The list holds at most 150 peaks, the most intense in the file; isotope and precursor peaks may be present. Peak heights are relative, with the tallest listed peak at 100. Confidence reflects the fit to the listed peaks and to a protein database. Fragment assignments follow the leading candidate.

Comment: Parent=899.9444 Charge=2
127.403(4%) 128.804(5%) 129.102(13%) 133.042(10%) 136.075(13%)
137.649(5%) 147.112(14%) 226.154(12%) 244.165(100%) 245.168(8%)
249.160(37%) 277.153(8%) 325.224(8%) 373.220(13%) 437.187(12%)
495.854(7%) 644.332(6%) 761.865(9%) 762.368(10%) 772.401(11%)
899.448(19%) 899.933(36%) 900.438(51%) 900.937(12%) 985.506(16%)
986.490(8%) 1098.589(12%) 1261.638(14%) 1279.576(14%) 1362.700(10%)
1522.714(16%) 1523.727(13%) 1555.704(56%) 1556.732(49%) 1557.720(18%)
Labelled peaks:
147.112,y1+ +K
244.165,y2+ +P
644.332,y5+ +ERD
772.401,y6+ +Q
985.506,y8+ +NV
1098.589,y9+ +I
1261.638,y10+ +Y
1362.700,y11+ +T
1522.714,y12+ +C(cam)
761.865,y12++
277.153,b2+ +YI
437.187,b3+ +C(cam)
1555.704,b12+
129.102,y1-H2O+
226.154,y2-H2O+
249.160,a2+
899.933,parent++
133.042,Imm-C(cam)
136.075,Imm-Y
245.168,y2+ isotope
762.368,y12++ isotope
900.438,parent++ isotope
900.937,parent++ 2nd isotope
1523.727,y12+ isotope
1556.732,b12+ isotope
1557.720,b12+ 2nd isotope
ID: YIC(cam)TYINVQERDPK
P(correct): 0.99
Elemental formula: C79H123N21O25S | Calculated monoisotopic mass: 1797.8720 Da | Cleavages seen: 9 of 13 | Neutral mass: 1797.874 Da

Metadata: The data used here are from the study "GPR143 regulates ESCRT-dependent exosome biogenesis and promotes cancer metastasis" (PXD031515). Taxonomy: Homo sapiens. These spectra were measured on Q Exactive.